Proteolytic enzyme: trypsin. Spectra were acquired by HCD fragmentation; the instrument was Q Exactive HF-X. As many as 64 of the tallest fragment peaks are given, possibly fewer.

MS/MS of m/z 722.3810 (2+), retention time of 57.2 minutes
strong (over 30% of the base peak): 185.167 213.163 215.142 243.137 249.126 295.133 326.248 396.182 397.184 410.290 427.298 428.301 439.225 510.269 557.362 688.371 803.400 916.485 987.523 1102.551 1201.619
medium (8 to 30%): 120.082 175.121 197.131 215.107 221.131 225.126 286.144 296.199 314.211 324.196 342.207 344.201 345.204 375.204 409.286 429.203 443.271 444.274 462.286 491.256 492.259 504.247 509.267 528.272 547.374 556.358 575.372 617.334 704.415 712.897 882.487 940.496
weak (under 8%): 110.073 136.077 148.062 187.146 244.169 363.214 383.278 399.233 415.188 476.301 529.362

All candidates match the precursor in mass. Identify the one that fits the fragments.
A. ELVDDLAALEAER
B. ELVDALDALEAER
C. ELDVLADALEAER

Option B.

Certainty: 99%
Fragment ions: y1 +R at 175.121, y3 +AE at 375.204, y4 +E at 504.247, y5 +L at 617.334, y6 +A at 688.371, y7 +D at 803.400, y8 +L at 916.485, y9 +A at 987.523, y10 +D at 1102.551, y11 +V at 1201.619, b2 +EL at 243.137, b3 +V at 342.207, b5 +DA at 528.272, b2-H2O at 225.126, b3-H2O at 324.196, b4-H2O at 439.225, a2 at 215.142, a3 at 314.211, int(LV-CO) at 185.167, int(LV) at 213.163, int(VD) at 215.107, int(VDA) at 286.144, int(DALD) at 415.188, int(DALE) at 429.203